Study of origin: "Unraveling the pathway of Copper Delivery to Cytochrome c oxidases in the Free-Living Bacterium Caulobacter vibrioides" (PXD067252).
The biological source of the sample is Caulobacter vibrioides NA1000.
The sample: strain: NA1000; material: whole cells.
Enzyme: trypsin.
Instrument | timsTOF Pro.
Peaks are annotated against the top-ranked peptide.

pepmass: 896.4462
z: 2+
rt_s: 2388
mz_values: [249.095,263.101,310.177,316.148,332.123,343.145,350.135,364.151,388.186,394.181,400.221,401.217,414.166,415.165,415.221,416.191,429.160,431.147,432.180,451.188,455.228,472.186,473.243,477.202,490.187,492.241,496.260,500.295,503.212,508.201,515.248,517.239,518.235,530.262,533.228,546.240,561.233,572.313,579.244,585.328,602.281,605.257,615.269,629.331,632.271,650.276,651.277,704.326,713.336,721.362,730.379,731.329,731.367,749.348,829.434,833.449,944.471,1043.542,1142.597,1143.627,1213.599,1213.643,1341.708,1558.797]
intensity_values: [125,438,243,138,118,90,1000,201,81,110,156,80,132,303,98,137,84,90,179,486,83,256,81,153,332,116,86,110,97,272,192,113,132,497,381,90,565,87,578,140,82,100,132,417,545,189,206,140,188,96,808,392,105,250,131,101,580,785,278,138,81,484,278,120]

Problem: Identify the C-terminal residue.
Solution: Lysine, symbol K.

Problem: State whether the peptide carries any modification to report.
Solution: No modifications to list.

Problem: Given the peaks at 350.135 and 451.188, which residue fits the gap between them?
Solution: The step is 101.053; threonine (T) has residue mass 101.048 and matches it.

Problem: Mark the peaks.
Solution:
310.177 → y2
473.243 → y3
530.262 → y4
629.331 → y5
730.379 → y6
829.434 → y7
944.471 → y8
1043.542 → y9
1142.597 → y10
1213.643 → y11
1341.708 → y13
350.135 → b3
451.188 → b4
508.201 → b5
579.244 → b6
650.276 → b7
749.348 → b8
455.228 → y3-H2O
332.123 → b3-H2O
490.187 → b5-H2O
561.233 → b6-H2O
632.271 → b7-H2O
731.329 → b8-H2O
263.101 → internal FD
364.151 → internal FDT
415.221 → internal VDVT

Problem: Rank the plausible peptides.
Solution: SFDTGAAVVDVTVGYYK
How sure: very high

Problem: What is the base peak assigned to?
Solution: For m/z 350.135, the assignment is b3: the first 3 residues (SFD), charge 1+.

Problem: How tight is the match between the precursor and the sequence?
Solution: We calculate m/z 896.4436, so the error is +2.9 ppm.